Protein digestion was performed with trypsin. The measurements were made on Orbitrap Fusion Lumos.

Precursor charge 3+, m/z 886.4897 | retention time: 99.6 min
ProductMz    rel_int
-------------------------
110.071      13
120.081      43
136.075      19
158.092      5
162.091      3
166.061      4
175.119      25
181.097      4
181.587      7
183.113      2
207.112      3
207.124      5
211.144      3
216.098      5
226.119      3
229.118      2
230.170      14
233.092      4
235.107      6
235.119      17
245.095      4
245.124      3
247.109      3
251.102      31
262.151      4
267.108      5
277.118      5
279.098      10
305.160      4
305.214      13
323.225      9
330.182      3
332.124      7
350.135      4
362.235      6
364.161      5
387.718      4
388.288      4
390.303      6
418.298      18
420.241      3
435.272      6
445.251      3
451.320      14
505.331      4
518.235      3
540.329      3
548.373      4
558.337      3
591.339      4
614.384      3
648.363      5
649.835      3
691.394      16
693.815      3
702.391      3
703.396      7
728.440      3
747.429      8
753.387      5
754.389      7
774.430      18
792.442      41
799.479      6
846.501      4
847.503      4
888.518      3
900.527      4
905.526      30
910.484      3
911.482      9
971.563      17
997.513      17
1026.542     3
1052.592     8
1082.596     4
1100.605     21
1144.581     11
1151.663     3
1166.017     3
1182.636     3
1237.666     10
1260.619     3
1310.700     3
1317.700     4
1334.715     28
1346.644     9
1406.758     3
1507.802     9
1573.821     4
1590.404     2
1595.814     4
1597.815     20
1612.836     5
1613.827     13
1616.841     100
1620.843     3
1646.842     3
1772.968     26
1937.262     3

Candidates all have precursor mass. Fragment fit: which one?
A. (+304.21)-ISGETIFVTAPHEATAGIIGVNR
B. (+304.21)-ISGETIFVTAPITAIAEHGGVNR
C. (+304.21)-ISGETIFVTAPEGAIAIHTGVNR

A

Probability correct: 0.99
Fragment annotation:
immonium H: 110.07
immonium F: 120.08
y_1-NH3: 158.09
y_1: 175.12
cleaved tag: 305.21
int. PHE: 364.16
a_1: 390.30
b_1: 418.30
y_4: 445.25
b_2: 505.33
y_5: 558.34
b_4: 691.39
y_7: 728.44
b_5-H2O: 774.43
b_5: 792.44
y_8: 799.48
y_9: 900.53
b_6: 905.53
y_10: 971.56
b_7: 1052.59
y_11-H2O: 1082.60
y_11: 1100.61
b_8: 1151.66
y_12: 1237.67
y_13-NH3: 1317.70
y_13: 1334.72